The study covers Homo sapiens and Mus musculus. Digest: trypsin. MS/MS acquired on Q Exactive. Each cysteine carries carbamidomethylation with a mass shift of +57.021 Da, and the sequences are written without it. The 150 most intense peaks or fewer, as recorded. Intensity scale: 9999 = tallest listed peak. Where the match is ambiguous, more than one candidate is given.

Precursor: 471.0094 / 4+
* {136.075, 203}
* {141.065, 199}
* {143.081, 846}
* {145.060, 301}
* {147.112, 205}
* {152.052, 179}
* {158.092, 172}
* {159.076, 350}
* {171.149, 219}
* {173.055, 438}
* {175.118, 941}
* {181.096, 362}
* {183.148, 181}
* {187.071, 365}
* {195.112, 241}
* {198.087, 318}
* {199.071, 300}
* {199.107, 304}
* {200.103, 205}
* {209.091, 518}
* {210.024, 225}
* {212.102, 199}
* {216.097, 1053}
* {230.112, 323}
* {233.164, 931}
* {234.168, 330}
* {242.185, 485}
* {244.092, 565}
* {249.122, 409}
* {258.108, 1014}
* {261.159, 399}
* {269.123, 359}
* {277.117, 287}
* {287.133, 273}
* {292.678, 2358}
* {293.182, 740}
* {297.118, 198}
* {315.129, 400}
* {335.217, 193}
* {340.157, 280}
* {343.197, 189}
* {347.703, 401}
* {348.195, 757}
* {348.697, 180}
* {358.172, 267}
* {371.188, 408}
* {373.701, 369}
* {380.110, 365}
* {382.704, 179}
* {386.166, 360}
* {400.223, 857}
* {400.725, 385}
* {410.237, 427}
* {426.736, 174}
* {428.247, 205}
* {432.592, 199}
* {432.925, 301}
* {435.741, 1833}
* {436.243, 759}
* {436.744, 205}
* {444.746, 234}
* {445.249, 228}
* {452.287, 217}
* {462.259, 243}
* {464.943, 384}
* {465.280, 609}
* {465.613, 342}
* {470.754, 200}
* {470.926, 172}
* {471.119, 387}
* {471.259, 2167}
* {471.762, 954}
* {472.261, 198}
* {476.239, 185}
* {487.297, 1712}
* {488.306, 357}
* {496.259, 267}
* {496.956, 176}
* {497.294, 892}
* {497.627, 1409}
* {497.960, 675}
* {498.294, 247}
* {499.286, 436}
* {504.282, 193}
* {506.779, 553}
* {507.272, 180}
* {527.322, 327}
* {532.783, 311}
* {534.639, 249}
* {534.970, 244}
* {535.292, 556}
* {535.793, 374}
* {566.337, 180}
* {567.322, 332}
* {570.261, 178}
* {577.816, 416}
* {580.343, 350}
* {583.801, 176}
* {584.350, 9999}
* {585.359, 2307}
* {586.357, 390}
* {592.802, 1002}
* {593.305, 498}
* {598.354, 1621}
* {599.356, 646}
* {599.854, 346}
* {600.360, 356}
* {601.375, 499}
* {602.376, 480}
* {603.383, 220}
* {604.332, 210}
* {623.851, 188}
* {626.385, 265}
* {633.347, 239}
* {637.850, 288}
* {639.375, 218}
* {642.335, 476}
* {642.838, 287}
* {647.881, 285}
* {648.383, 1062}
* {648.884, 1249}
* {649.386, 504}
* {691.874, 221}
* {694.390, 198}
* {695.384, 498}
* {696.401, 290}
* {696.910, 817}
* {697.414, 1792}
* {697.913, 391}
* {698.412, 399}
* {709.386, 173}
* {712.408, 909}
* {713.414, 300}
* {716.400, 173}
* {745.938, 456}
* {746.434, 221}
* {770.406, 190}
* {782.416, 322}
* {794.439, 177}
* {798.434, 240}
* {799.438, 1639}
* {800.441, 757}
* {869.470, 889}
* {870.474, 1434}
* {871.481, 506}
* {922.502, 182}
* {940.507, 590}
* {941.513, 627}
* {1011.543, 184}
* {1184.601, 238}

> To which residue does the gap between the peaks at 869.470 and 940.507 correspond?
Difference 71.037, in line with alanine (A) (residue mass 71.037).

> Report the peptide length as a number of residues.
Residue count: 19.

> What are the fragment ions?
ion	m/z
int AS-H2O	141.065
int AA	143.081
int N(deam)G-CO	145.060
y1-NH3	158.092
int AS	159.076
int N(deam)G	173.055
y1	175.118
int GE	187.071
int PP	195.112
int SQ-H2O	198.087
int GAA	200.103
int SQ	216.097
a3	230.112
int LK	242.185
int N(deam)GA	244.092
b3	258.108
int ASQ-H2O	269.123
int ASQ	287.133
y5++	292.678
y5++ 13C	293.182
int N(deam)GAA	315.129
a4	343.197
y6-H2O++	347.703
y6-NH3++	348.195
y6-NH3++ 13C	348.697
int AASQ	358.172
b4	371.188
y7++	400.223
y7++ 13C	400.725
int PPSK	410.237
y8-H2O++	426.736
int GELK	428.247
y8++	435.741
y8++ 13C	436.243
y8++ 13C2	436.744
y9-H2O++	462.259
y4	487.297
b5	499.286
y15+++	504.282
y10++	506.779
b12-H2O++	532.783
y11++	535.292
y11++ 13C	535.793
y5-H2O	566.337
y5-NH3	567.322
b6-H2O	580.343
y12-H2O++	583.801
y5	584.350
y12++	592.802
y12++ 13C	593.305
b6	598.354
b6 13C	599.356
b6 13C2	600.360
y13++	642.335
y13++ 13C	642.838
y14++	691.874
y6-NH3	695.384
y6	712.408
y6 13C	713.414
y7-NH3	782.416
b8-H2O	794.439
y7	799.438
y7 13C	800.441
b9	869.470
y8	870.474
y8 13C	871.481
b10-H2O	922.502
b10	940.507
y9	941.513
b11	1011.543
y12	1184.601

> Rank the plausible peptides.
AGELKVVN(deam)GAAASQPPSKR
Match confidence: very high

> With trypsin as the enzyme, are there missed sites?
Missed sites: 2, after K5 and K18.

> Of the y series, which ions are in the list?
y1, y4, y5, y6, y7, y8, y9, y10, y11, y12, y13, y14 and y15.